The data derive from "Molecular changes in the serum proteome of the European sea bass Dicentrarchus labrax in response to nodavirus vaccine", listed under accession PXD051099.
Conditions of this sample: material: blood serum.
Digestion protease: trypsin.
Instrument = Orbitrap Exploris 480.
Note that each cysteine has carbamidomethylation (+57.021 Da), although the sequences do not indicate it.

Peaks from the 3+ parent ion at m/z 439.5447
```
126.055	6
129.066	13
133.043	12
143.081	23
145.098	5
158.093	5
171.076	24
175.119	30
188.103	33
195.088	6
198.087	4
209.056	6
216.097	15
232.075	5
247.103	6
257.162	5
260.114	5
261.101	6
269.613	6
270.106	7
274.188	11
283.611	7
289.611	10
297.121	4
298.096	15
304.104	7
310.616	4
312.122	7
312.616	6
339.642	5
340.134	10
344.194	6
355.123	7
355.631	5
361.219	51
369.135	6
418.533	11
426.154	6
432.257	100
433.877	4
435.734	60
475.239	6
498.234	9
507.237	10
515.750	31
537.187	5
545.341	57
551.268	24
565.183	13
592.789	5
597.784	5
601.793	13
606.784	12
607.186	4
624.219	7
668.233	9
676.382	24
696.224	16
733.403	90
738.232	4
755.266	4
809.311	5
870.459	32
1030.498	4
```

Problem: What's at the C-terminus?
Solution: Arginine, written R.

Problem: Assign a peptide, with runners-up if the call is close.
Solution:
1) NTACHGMLASVR [almost certain]

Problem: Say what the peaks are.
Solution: y(1) +R 175.119; y(2) +V 274.188; y(3) +S 361.219; y(4) +A 432.257; y(5) +L 545.341; y(6) +M 676.382; y(7) +G 733.403; y(8) +H 870.459; y(8)^2 435.734; y(9) +C 1030.498; y(9)^2 515.750; y(10)^2 +A 551.268; y(11)^2 +T 601.793; b(2) +NT 216.097; y(1)-17 158.093; y(2)-17 257.162; y(3)-17 344.194; y(9)-17^2 507.237; y(11)-18^2 592.789; b(2)-18 198.087; b(3)-17 270.106; b(5)-18^2 283.611; b(6)-17 624.219; b(6)-18^2 312.122; b(6)-17^2 312.616; b(7)-17 755.266; a(2) 188.103; int(HG) 195.088; int(AC) 232.075; int(CH) 298.096; int(ACH) 369.135; int(ACHG) 426.154; C(cam) immonium 133.043